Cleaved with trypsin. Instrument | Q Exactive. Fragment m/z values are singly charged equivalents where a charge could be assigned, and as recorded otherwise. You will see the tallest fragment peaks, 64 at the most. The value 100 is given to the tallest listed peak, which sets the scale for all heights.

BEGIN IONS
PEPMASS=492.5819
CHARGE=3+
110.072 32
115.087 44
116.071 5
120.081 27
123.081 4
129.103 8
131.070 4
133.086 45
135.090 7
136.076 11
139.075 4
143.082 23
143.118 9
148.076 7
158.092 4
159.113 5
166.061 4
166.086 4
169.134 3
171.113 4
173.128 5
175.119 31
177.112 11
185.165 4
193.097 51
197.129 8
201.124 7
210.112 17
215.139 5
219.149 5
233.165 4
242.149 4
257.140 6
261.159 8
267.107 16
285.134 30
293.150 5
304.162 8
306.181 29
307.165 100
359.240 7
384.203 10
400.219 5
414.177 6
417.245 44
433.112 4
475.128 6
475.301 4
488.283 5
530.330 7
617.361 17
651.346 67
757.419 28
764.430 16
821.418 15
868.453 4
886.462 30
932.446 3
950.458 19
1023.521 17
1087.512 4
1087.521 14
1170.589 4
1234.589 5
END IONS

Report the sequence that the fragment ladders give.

The 3+ precursor ion, m/z 492.5819, has neutral mass 1474.724 Da.

Stepping through the y ions from the C-terminus, beginning from water plus a proton (19.018):
y1 175.119: +156.101 = R
y2 304.162: +129.043 = E
y3 417.245: +113.083 = L/I
y4 530.330: +113.085 = L/I
y5 617.361: +87.031 = S
y7 821.418: +204.057 = a gap that may be G + M(+15.99) (this step gives no order)
y8 950.458: +129.040 = E
y9 1087.521: +137.063 = H
y10 1234.589: +147.068 = F
Subtracting the last y ion from MH+: 241.14 = a gap that may be L/I + Q (this step gives no order)

The b ladder begins at 1.007 (a proton) and is read from the N-terminus:
b2 143.082: +142.075 = a mass that would fit A + A
b3 242.149: +99.067 = V

So far the sequence reads (142.075 Da)VFHE(204.057 Da)SLLER, with masses in place of the unread parts. L = Leu or Ile.

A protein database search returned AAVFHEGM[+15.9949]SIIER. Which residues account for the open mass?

142.075 Da is AA, whose residues add up to 142.074.
204.057 Da is GM[+15.9949], whose residues add up to 204.057.
The peptide's calculated mass is 1474.724 Da.

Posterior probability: 99%
What each peak is: 110.072 immonium H, 115.087 a2, 120.081 immonium F, 143.082 b2, 158.092 y1-NH3, 175.119 y1, 242.149 b3, 304.162 y2, 384.203 VFH internal, 400.219 y3-NH3, 414.177 FHE internal, 417.245 y3, 530.330 y4, 617.361 y5, 757.419 y7-CH4SO, 821.418 y7, 886.462 y8-CH4SO, 932.446 y8-H2O, 950.458 y8, 1023.521 y9-CH4SO, 1087.521 y9, 1170.589 y10-CH4SO, 1234.589 y10